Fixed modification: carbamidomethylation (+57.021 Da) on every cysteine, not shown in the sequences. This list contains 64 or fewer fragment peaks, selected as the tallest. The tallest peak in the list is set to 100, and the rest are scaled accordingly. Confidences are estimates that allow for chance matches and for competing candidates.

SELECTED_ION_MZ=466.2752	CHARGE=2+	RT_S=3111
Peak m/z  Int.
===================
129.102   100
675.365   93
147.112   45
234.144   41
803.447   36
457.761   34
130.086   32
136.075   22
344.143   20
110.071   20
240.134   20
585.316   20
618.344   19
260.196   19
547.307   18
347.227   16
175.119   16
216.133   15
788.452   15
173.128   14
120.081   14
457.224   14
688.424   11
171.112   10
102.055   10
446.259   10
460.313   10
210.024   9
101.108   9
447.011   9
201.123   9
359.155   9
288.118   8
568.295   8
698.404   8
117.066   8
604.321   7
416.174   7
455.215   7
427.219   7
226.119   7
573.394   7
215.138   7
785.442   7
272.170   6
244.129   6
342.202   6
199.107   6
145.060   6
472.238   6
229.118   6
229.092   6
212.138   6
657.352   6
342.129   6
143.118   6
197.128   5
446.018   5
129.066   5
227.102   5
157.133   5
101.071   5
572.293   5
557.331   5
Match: no reliable match

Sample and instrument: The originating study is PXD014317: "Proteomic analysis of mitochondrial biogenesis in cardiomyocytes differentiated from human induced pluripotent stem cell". Species in the dataset: Homo sapiens and Mus musculus. Experimental condition: material: iPSC-derived cardiomyocytes; time: day 13 of differentiation; extract: mitochondria-enriched protein extract. Peptides were generated by digestion with trypsin. The mass spectrometer used for acquisition was Q Exactive.